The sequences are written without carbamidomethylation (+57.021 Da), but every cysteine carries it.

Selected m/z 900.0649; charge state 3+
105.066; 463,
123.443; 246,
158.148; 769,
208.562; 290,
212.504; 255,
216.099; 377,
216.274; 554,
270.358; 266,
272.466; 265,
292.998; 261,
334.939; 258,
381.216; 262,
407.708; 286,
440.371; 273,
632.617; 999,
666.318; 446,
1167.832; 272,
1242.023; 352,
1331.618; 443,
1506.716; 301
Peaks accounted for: 1331.62 = y10, 666.32 = y10++, 216.10 = b2
Call: SQGCNDEYKLGDPEELMFQYFK
Probability correct: 0.60
Also possible: none

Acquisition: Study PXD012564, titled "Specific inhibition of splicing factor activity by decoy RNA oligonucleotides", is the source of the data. Taxon: Homo sapiens. Sample conditions: strain: HEK293; material: nuclear extract; extract: biotinylated RNA oligonucleotide pull-down. The proteins underwent trypsin digestion. Data were collected on Q Exactive. Processing: isotope clusters collapsed and converted to charge 1; other peaks left as measured.